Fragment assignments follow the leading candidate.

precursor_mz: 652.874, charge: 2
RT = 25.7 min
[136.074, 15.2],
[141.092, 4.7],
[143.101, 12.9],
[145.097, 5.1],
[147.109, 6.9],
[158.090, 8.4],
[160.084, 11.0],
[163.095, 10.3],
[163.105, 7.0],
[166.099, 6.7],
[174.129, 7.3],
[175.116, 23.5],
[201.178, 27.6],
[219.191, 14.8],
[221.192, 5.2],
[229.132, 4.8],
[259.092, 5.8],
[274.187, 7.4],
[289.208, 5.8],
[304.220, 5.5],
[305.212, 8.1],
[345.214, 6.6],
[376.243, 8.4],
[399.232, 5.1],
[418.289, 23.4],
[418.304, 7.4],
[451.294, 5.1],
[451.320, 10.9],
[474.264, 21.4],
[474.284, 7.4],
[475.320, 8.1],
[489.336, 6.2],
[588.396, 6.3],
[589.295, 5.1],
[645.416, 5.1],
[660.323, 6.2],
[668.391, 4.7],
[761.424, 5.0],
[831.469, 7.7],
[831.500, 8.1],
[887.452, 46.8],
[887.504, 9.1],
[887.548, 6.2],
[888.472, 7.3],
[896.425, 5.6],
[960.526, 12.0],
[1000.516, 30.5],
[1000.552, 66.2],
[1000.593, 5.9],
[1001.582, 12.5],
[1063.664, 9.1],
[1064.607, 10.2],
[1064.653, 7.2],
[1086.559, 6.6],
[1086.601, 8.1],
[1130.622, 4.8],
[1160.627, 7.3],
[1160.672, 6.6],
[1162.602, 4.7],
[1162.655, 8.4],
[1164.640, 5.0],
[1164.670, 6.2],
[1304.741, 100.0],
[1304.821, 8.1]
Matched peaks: y1 175.116; y4 474.264; y5 589.295; y6 660.323; y9 887.452; b1 418.304; b2 475.320; b4 645.416; b6 831.500; b7 960.526; b9 1130.622; y1-NH3 158.090; y2-NH3 229.132; p 1304.741; intact tag 305.212
Possible sequences:
- [+304.2054]-LGGIADEVAR | 99%
Intensity explained: 36%; Bond coverage: 7 of 9; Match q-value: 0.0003; From protein: Uncharacterized protein (TEU_04990, A0A097QTE1); Residues: 225-234; Protein's organism: Thermococcus eurythermalis; Neutral mass: 1303.733 Da; Stretches of unproven order: G3-I4, V8-A9

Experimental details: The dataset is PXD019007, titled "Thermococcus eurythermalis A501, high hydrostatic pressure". Biological source: Thermococcus eurythermalis. Experimental condition: strain: A501; material: cells; medium: Thermococcales rich medium; genome: CP008887-CP008888. The proteins underwent trypsin digestion. Mass spectrometer used: TripleTOF 5600.